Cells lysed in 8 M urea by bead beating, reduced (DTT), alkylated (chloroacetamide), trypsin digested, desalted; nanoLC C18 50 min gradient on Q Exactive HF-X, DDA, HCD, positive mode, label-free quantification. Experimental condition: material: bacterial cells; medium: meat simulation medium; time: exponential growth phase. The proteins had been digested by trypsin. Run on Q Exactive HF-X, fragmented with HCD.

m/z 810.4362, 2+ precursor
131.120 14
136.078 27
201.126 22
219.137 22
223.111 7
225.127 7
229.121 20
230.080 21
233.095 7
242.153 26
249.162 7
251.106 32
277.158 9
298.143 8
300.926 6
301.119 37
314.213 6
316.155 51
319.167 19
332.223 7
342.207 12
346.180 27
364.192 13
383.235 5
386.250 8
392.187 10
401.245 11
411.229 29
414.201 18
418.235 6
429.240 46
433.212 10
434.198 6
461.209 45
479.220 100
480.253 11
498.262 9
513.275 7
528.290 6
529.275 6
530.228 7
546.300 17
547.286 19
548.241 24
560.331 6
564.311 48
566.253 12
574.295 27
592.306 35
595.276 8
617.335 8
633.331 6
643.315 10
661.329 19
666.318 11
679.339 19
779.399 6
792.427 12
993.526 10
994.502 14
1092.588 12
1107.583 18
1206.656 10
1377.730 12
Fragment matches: 595.276 = y5; 666.318 = y6; 779.399 = y7; 994.502 = y9; 1107.583 = y10; 1206.656 = y11; 230.080 = b2; 301.119 = b3; 414.201 = b4; 513.275 = b5
Putative peptide: DNALVLNTIAGFDEK
Est. probability: 90%
Competing matches: none in contention
Molecular formula: C71H114N18O25 | Order taken from the database: D1-N2, N7-T8, G11-K15